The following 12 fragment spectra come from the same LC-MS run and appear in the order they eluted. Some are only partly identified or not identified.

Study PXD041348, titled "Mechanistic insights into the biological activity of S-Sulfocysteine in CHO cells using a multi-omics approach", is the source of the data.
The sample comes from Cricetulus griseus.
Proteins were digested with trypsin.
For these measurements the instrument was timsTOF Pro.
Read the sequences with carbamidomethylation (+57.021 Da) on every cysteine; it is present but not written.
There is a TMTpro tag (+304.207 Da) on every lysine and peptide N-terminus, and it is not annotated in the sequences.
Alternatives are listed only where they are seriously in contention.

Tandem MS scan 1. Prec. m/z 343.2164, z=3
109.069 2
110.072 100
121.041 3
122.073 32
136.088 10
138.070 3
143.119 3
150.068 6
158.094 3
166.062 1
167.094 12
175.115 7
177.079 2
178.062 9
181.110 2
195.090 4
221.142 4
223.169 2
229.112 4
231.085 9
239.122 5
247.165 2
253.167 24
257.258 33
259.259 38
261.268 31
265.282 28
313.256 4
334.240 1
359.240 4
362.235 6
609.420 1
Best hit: GLGHAIR
P(correct): 0.85
Labelled peaks:
109.069 2 ?
110.072 100 imm. H
121.041 3 ?
122.073 32 ?
136.088 10 ?
138.070 3 ?
143.119 3 ?
150.068 6 ?
158.094 3 y1-NH3
166.062 1 ?
167.094 12 ?
175.115 7 ?
177.079 2 ?
178.062 9 ?
181.110 2 ?
195.090 4 ?
221.142 4 ?
223.169 2 ?
229.112 4 ?
231.085 9 ?
239.122 5 ?
247.165 2 ?
253.167 24 ?
257.258 33 ?
259.259 38 ?
261.268 31 ?
265.282 28 ?
313.256 4 ?
334.240 1 a1
359.240 4 y3
362.235 6 b1
609.420 1 ?

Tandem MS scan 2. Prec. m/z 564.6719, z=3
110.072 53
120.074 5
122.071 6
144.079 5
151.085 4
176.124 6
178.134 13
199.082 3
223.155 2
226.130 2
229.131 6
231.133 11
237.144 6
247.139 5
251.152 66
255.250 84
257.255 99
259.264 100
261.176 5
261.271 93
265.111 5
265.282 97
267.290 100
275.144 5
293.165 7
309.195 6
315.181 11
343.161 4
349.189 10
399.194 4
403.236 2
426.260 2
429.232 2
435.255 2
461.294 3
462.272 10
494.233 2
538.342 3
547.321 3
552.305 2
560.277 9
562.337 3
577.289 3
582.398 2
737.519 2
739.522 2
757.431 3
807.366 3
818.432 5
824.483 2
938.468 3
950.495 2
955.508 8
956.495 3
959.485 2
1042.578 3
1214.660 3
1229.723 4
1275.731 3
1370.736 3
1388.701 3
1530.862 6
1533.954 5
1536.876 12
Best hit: KHLQDLSSR
P(correct): 0.90
Labelled peaks:
110.072 53 imm. H
120.074 5 ?
122.071 6 ?
144.079 5 ?
151.085 4 ?
176.124 6 ?
178.134 13 ?
199.082 3 ?
223.155 2 ?
226.130 2 ?
229.131 6 ?
231.133 11 ?
237.144 6 ?
247.139 5 ?
251.152 66 ?
255.250 84 ?
257.255 99 ?
259.264 100 ?
261.176 5 ?
261.271 93 ?
265.111 5 ?
265.282 97 ?
267.290 100 ?
275.144 5 ?
293.165 7 ?
309.195 6 ?
315.181 11 ?
343.161 4 ?
349.189 10 y3
399.194 4 ?
403.236 2 ?
426.260 2 ?
429.232 2 ?
435.255 2 ?
461.294 3 ?
462.272 10 y4
494.233 2 ?
538.342 3 ?
547.321 3 ?
552.305 2 ?
560.277 9 y5-NH3
562.337 3 ?
577.289 3 y5
582.398 2 ?
737.519 2 b1
739.522 2 ?
757.431 3 ?
807.366 3 ?
818.432 5 y7
824.483 2 ?
938.468 3 y8-NH3
950.495 2 ?
955.508 8 y8
956.495 3 ?
959.485 2 ?
1042.578 3 ?
1214.660 3 ?
1229.723 4 ?
1275.731 3 ?
1370.736 3 ?
1388.701 3 ?
1530.862 6 ?
1533.954 5 ?
1536.876 12 ?

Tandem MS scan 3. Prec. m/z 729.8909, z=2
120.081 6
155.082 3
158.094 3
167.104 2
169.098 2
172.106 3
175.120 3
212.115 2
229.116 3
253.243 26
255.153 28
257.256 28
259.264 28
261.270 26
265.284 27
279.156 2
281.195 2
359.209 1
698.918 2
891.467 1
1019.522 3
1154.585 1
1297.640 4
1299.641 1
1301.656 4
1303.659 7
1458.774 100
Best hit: GGGGPGGFQPAPR
P(correct): 0.90
Labelled peaks:
120.081 6 imm. F
155.082 3 ?
158.094 3 y1-NH3
167.104 2 ?
169.098 2 ?
172.106 3 ?
175.120 3 y1
212.115 2 ?
229.116 3 ?
253.243 26 ?
255.153 28 ?
257.256 28 ?
259.264 28 ?
261.270 26 ?
265.284 27 ?
279.156 2 ?
281.195 2 ?
359.209 1 ?
698.918 2 ?
891.467 1 b8
1019.522 3 b9
1154.585 1 ?
1297.640 4 ?
1299.641 1 ?
1301.656 4 ?
1303.659 7 ?
1458.774 100 p

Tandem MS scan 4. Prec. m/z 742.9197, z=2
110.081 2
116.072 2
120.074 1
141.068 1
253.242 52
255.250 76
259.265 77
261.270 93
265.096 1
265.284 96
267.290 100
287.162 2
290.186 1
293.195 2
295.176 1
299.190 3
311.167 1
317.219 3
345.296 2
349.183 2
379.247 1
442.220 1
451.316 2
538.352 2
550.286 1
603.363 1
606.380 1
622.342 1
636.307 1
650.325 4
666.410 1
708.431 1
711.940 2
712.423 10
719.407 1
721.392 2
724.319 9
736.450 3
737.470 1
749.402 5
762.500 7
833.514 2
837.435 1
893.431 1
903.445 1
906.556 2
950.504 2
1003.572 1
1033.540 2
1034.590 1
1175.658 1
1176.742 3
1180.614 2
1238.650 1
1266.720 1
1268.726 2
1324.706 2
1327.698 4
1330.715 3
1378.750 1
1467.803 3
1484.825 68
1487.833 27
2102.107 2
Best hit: CNAVGEVK
P(correct): 0.90
Labelled peaks:
110.081 2 ?
116.072 2 ?
120.074 1 ?
141.068 1 ?
253.242 52 ?
255.250 76 ?
259.265 77 ?
261.270 93 ?
265.096 1 ?
265.284 96 ?
267.290 100 ?
287.162 2 ?
290.186 1 ?
293.195 2 ?
295.176 1 ?
299.190 3 ?
311.167 1 ?
317.219 3 ?
345.296 2 ?
349.183 2 ?
379.247 1 ?
442.220 1 ?
451.316 2 y1
538.352 2 ?
550.286 1 ?
603.363 1 ?
606.380 1 ?
622.342 1 ?
636.307 1 ?
650.325 4 b3
666.410 1 ?
708.431 1 ?
711.940 2 ?
712.423 10 ?
719.407 1 ?
721.392 2 a4
724.319 9 ?
736.450 3 y4
737.470 1 ?
749.402 5 b4
762.500 7 ?
833.514 2 ?
837.435 1 ?
893.431 1 ?
903.445 1 ?
906.556 2 y6
950.504 2 ?
1003.572 1 y7-NH3
1033.540 2 ?
1034.590 1 ?
1175.658 1 ?
1176.742 3 ?
1180.614 2 ?
1238.650 1 ?
1266.720 1 ?
1268.726 2 ?
1324.706 2 ?
1327.698 4 ?
1330.715 3 ?
1378.750 1 ?
1467.803 3 ?
1484.825 68 ?
1487.833 27 ?
2102.107 2 ?

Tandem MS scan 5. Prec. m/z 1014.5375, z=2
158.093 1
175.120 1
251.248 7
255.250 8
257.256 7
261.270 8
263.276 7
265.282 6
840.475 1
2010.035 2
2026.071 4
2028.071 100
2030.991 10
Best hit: TYVTAPGTGFLPGDTAR
P(correct): 0.60
Labelled peaks:
158.093 1 y1-NH3
175.120 1 y1
251.248 7 ?
255.250 8 ?
257.256 7 ?
261.270 8 ?
263.276 7 ?
265.282 6 ?
840.475 1 b5
2010.035 2 ?
2026.071 4 ?
2028.071 100 p
2030.991 10 ?

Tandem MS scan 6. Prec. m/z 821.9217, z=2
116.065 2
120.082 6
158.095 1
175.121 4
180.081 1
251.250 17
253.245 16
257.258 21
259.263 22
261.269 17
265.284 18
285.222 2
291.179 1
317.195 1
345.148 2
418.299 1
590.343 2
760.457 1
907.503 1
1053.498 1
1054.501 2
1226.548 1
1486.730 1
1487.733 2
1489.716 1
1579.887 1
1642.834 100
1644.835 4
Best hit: LGDGLFLQCCR
P(correct): 0.90
Labelled peaks:
116.065 2 ?
120.082 6 imm. F
158.095 1 y1-NH3
175.121 4 y1
180.081 1 ?
251.250 17 ?
253.245 16 ?
257.258 21 ?
259.263 22 ?
261.269 17 ?
265.284 18 ?
285.222 2 ?
291.179 1 ?
317.195 1 ?
345.148 2 ?
418.299 1 b1
590.343 2 b3
760.457 1 b5
907.503 1 b6
1053.498 1 y8
1054.501 2 ?
1226.548 1 ?
1486.730 1 ?
1487.733 2 ?
1489.716 1 ?
1579.887 1 ?
1642.834 100 p
1644.835 4 ?

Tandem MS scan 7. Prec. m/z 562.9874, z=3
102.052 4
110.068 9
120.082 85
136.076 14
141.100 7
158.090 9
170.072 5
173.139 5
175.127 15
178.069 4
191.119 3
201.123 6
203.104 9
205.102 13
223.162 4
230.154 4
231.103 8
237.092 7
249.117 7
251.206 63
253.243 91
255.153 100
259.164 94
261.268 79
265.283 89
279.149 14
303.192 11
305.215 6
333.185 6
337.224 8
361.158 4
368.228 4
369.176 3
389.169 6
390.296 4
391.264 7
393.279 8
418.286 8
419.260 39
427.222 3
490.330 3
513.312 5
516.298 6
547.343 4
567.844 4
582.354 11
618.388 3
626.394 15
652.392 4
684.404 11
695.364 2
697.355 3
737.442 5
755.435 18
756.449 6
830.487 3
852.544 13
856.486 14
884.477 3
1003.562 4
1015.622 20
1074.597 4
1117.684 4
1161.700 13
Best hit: NPPAFTELQLPR
P(correct): 0.99
Labelled peaks:
102.052 4 ?
110.068 9 ?
120.082 85 imm. F
136.076 14 ?
141.100 7 ?
158.090 9 y1-NH3
170.072 5 ?
173.139 5 ?
175.127 15 ?
178.069 4 ?
191.119 3 ?
201.123 6 ?
203.104 9 ?
205.102 13 ?
223.162 4 ?
230.154 4 ?
231.103 8 ?
237.092 7 ?
249.117 7 ?
251.206 63 ?
253.243 91 ?
255.153 100 ?
259.164 94 ?
261.268 79 ?
265.283 89 ?
279.149 14 ?
303.192 11 ?
305.215 6 intact tag
333.185 6 ?
337.224 8 ?
361.158 4 ?
368.228 4 y3-NH3
369.176 3 ?
389.169 6 ?
390.296 4 ?
391.264 7 a1
393.279 8 ?
418.286 8 ?
419.260 39 b1
427.222 3 ?
490.330 3 ?
513.312 5 y4
516.298 6 ?
547.343 4 ?
567.844 4 ?
582.354 11 ?
618.388 3 ?
626.394 15 y5
652.392 4 ?
684.404 11 b4
695.364 2 ?
697.355 3 ?
737.442 5 y6-H2O
755.435 18 y6
756.449 6 ?
830.487 3 ?
852.544 13 ?
856.486 14 y7
884.477 3 ?
1003.562 4 y8
1015.622 20 ?
1074.597 4 y9
1117.684 4 ?
1161.700 13 ?

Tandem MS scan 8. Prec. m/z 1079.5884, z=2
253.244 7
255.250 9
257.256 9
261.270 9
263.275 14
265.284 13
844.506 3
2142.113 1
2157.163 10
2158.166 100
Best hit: ELSPLPECYLSNK
P(correct): 0.60
Labelled peaks:
253.244 7 ?
255.250 9 ?
257.256 9 ?
261.270 9 ?
263.275 14 ?
265.284 13 ?
844.506 3 b5
2142.113 1 ?
2157.163 10 ?
2158.166 100 p

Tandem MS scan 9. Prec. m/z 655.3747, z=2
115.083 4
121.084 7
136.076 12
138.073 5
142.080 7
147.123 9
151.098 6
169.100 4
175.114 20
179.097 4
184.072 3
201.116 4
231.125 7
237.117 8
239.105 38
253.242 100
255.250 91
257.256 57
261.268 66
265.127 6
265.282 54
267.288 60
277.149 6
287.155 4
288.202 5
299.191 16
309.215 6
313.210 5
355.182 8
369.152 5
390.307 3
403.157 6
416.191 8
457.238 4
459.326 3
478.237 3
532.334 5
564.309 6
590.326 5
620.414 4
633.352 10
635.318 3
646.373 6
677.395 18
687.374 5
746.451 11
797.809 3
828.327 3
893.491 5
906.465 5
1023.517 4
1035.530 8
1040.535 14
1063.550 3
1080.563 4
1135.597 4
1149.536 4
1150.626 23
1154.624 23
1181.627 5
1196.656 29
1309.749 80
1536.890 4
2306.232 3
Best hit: VNDLIEFR
P(correct): 0.90
Labelled peaks:
115.083 4 ?
121.084 7 ?
136.076 12 ?
138.073 5 ?
142.080 7 ?
147.123 9 ?
151.098 6 ?
169.100 4 ?
175.114 20 ?
179.097 4 ?
184.072 3 ?
201.116 4 ?
231.125 7 ?
237.117 8 ?
239.105 38 ?
253.242 100 ?
255.250 91 ?
257.256 57 ?
261.268 66 ?
265.127 6 ?
265.282 54 ?
267.288 60 ?
277.149 6 ?
287.155 4 ?
288.202 5 ?
299.191 16 ?
309.215 6 ?
313.210 5 ?
355.182 8 ?
369.152 5 ?
390.307 3 ?
403.157 6 ?
416.191 8 ?
457.238 4 ?
459.326 3 ?
478.237 3 ?
532.334 5 ?
564.309 6 y4
590.326 5 ?
620.414 4 ?
633.352 10 b3
635.318 3 ?
646.373 6 p-H2O²⁺
677.395 18 y5
687.374 5 ?
746.451 11 ?
797.809 3 ?
828.327 3 ?
893.491 5 ?
906.465 5 y7
1023.517 4 ?
1035.530 8 ?
1040.535 14 ?
1063.550 3 ?
1080.563 4 ?
1135.597 4 ?
1149.536 4 ?
1150.626 23 ?
1154.624 23 ?
1181.627 5 ?
1196.656 29 ?
1309.749 80 ?
1536.890 4 ?
2306.232 3 ?

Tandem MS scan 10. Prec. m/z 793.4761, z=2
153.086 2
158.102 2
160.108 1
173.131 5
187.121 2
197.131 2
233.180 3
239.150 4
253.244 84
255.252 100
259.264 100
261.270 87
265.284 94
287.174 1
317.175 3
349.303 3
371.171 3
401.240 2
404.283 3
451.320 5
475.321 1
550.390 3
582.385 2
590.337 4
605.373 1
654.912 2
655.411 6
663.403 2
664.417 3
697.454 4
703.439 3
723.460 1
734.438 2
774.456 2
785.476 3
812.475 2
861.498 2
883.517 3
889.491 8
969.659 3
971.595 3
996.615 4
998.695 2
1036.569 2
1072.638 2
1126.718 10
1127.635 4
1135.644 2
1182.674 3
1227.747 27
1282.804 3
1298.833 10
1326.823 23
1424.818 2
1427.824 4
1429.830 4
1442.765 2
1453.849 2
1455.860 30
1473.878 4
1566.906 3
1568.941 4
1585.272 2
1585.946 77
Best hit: VADLADFVK
P(correct): 0.90
Labelled peaks:
153.086 2 ?
158.102 2 ?
160.108 1 ?
173.131 5 ?
187.121 2 ?
197.131 2 ?
233.180 3 ?
239.150 4 ?
253.244 84 ?
255.252 100 ?
259.264 100 ?
261.270 87 ?
265.284 94 ?
287.174 1 ?
317.175 3 ?
349.303 3 ?
371.171 3 ?
401.240 2 ?
404.283 3 b1
451.320 5 y1
475.321 1 b2
550.390 3 y2
582.385 2 ?
590.337 4 b3
605.373 1 ?
654.912 2 ?
655.411 6 ?
663.403 2 ?
664.417 3 ?
697.454 4 y3
703.439 3 b4
723.460 1 ?
734.438 2 ?
774.456 2 b5
785.476 3 ?
812.475 2 y4
861.498 2 a6
883.517 3 y5
889.491 8 b6
969.659 3 ?
971.595 3 ?
996.615 4 y6
998.695 2 ?
1036.569 2 b7
1072.638 2 ?
1126.718 10 ?
1127.635 4 ?
1135.644 2 b8
1182.674 3 y8
1227.747 27 ?
1282.804 3 ?
1298.833 10 ?
1326.823 23 ?
1424.818 2 ?
1427.824 4 ?
1429.830 4 ?
1442.765 2 ?
1453.849 2 ?
1455.860 30 ?
1473.878 4 ?
1566.906 3 ?
1568.941 4 ?
1585.272 2 ?
1585.946 77 p

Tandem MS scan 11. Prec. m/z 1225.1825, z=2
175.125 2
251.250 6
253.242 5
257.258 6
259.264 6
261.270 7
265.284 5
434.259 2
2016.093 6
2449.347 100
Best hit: EPPTDVTPTFLTTGVLSTLR
P(correct): 0.60
Labelled peaks:
175.125 2 ?
251.250 6 ?
253.242 5 ?
257.258 6 ?
259.264 6 ?
261.270 7 ?
265.284 5 ?
434.259 2 b1
2016.093 6 y19
2449.347 100 p

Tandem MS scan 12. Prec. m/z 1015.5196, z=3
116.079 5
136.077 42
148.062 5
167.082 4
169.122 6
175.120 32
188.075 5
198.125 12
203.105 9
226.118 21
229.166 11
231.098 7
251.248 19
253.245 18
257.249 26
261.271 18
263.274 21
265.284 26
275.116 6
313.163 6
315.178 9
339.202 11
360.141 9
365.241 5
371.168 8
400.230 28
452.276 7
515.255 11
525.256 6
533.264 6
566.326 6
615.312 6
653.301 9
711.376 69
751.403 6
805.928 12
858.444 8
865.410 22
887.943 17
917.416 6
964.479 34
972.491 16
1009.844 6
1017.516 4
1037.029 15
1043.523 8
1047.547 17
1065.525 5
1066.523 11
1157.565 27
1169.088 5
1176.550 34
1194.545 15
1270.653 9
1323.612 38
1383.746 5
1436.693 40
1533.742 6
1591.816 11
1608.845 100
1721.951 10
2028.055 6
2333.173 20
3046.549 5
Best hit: M(ox)YSYVTEELPQLINANFPVDPQR
P(correct): 0.99
Labelled peaks:
116.079 5 ?
136.077 42 imm. Y
148.062 5 ?
167.082 4 ?
169.122 6 ?
175.120 32 y1
188.075 5 ?
198.125 12 int. PQ-CO
203.105 9 ?
226.118 21 int. PQ
229.166 11 ?
231.098 7 int. TE
251.248 19 ?
253.245 18 ?
257.249 26 ?
261.271 18 ?
263.274 21 ?
265.284 26 ?
275.116 6 ?
313.163 6 ?
315.178 9 ?
339.202 11 int. LPQ
360.141 9 int. TEE
365.241 5 ?
371.168 8 ?
400.230 28 y3
452.276 7 ?
515.255 11 y4
525.256 6 ?
533.264 6 ?
566.326 6 int. PQLIN
615.312 6 b2
653.301 9 ?
711.376 69 y6
751.403 6 ?
805.928 12 ?
858.444 8 y7
865.410 22 b4
887.943 17 ?
917.416 6 ?
964.479 34 b5
972.491 16 y8
1009.844 6 p-NH3³⁺
1017.516 4 ?
1037.029 15 ?
1043.523 8 y9
1047.547 17 ?
1065.525 5 b6
1066.523 11 ?
1157.565 27 y10
1169.088 5 ?
1176.550 34 b7-H2O
1194.545 15 ?
1270.653 9 y11
1323.612 38 b8
1383.746 5 y12
1436.693 40 b9
1533.742 6 b10
1591.816 11 y14-NH3
1608.845 100 y14
1721.951 10 y15
2028.055 6 ?
2333.173 20 ?
3046.549 5 ?